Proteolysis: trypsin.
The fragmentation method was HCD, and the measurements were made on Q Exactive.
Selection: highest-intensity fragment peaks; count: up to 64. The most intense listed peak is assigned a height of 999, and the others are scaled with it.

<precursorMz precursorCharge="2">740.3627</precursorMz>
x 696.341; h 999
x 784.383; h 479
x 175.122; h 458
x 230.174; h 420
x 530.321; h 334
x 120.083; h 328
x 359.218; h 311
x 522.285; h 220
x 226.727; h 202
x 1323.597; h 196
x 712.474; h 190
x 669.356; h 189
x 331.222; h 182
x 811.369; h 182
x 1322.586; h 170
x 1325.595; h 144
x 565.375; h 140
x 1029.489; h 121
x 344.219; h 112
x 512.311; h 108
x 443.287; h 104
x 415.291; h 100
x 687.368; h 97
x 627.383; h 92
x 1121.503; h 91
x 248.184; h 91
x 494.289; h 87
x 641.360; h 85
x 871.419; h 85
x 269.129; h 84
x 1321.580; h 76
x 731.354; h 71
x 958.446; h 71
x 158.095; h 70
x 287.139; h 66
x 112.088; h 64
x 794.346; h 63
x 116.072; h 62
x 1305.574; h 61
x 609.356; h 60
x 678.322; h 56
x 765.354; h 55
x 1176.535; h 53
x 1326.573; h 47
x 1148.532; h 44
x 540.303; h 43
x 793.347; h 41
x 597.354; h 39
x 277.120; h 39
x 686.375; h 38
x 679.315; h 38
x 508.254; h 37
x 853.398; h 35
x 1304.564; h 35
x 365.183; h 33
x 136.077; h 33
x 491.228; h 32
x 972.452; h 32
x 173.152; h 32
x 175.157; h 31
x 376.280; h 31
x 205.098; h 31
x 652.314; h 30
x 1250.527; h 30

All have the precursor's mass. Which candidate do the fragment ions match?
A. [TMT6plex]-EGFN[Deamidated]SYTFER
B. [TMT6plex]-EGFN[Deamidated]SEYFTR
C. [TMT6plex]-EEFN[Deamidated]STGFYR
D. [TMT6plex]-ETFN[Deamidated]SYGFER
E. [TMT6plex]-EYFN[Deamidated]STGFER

Candidate E.

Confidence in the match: 99%
Peak annotations: 696.341 is y6+, 784.383 is b4+, 175.122 is y1+, 230.174 is tag ion, 120.083 is imm. F, 359.218 is b1+, 522.285 is b2+, 669.356 is b3+, 331.222 is a1+, 811.369 is y7+, 1029.489 is b7+, 1121.503 is y9+, 494.289 is a2+, 641.360 is a3+, 871.419 is b5+, 731.354 is p-H2O++, 958.446 is y8+, 158.095 is y1-NH3+, 287.139 is y2-NH3+, 112.088 is imm. R-NH3, 794.346 is y7-NH3+, 678.322 is y6-H2O+, 277.120 is int FE, 679.315 is y6-NH3+, 508.254 is y4+, 853.398 is b5-H2O+, 136.077 is imm. Y, 491.228 is y4-NH3+, 972.452 is b6+, 205.098 is int GF